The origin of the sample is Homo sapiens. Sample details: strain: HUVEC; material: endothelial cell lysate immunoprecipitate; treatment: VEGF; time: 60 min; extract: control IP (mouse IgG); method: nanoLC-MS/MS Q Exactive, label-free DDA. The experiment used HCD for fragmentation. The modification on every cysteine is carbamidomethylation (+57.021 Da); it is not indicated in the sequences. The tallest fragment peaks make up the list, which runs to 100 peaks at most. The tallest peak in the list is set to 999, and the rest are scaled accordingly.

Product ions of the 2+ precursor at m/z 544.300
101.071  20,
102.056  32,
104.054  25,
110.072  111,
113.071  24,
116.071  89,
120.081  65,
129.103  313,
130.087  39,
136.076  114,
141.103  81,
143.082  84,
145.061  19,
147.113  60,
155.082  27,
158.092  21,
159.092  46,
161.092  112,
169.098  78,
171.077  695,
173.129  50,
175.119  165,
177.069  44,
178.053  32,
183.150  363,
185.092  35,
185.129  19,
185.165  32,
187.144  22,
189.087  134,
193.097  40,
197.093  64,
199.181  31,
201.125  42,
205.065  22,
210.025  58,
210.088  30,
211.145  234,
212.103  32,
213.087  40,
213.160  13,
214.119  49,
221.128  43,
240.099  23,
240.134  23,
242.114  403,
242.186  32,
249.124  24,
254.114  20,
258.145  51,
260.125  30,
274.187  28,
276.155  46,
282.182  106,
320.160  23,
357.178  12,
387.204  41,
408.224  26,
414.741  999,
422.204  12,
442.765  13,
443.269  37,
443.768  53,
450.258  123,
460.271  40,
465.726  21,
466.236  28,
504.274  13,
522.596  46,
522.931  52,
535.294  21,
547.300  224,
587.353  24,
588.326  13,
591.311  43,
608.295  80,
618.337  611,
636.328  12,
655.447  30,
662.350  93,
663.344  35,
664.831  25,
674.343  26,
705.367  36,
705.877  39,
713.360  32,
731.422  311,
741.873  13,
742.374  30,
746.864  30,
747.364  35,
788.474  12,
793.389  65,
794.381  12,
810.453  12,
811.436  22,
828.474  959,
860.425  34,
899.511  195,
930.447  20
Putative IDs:
1. STAPLASWVR | very strong, 99%
Mods: none; Chemical formula: C49H78N14O14; Calculated monoisotopic mass: 1086.5822 Da; Matched intensity: 66%; Cleavages seen: 8 of 9; Source protein: Synaptopodin (SYNPO, Q8N3V7); Position in protein: 570-579; Species: Homo sapiens; Precursor neutral mass: 1086.585 Da
Matched peaks:
ion	m/z
y1	175.119
y2	274.187
y3	460.271
y4	547.300
y5	618.337
y6	731.422
y7	828.474
y7 2+	414.741
y8	899.511
y8 2+	450.258
b2	189.087
b3	260.125
b4	357.178
y1-NH3	158.092
b2-H2O	171.077
b3-H2O	242.114
a2	161.092
precursor-H2O 2+	535.294
internal-AP-CO	141.103
internal-AP	169.098
internal-PL-CO	183.150
internal-LA	185.129
internal-PL	211.145
internal-APL	282.182
imm(W)	159.092